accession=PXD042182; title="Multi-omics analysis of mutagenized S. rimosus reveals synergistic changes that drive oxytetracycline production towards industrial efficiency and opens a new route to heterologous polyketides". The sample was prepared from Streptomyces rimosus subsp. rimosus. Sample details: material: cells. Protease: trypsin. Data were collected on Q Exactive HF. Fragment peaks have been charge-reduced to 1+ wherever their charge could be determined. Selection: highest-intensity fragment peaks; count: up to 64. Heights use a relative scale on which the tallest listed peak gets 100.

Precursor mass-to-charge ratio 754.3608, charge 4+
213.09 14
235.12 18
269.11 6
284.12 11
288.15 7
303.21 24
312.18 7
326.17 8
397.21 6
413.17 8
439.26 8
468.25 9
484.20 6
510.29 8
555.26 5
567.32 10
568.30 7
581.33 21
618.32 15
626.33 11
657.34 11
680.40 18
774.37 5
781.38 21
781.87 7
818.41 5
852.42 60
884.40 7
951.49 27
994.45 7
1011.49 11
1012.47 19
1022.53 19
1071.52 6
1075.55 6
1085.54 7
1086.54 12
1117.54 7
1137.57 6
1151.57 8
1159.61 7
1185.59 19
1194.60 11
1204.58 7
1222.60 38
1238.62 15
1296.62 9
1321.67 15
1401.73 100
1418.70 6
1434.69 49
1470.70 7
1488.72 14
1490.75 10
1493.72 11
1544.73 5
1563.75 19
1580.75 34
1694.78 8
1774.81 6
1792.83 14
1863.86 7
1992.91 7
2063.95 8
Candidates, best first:
1) HPAGPGHTEAGPLVDGSPDAEAVAYAEDKR - 99%
Modifications: none; Matched intensity: 56%; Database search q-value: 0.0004; Measured neutral mass: 3013.414 Da; Order taken from the database: H1-P2, A3-E9, A10-G11, D15-G16, P18-D19, A26-D28, K29-R30
Annotation: 852.42 y7+; 1434.69 y13+; 1222.60 b13+; 1580.75 b17+; 951.49 y8+; 303.21 y2+; 781.38 y6+; 1012.47 b11+; 1022.53 y9+; 235.12 b2+; 618.32 y5+; 1321.67 b14+; 1792.83 b19+; 213.09 int PD; 1194.60 a13+; 284.12 int PDA; 1493.72 b16+; 413.17 int PDAE; 1151.57 y10+; 2063.95 b22+; 994.45 b11-H2O+; 884.40 b9+; 1992.91 b21+; 781.87 b17-H2O++; 1204.58 b13-H2O+; 1863.86 b20+; 1117.54 b24++; 288.15 b3-H2O+; 484.20 int PDAEA; 1774.81 b19-H2O+; 1418.70 b15-H2O+; 555.26 b12++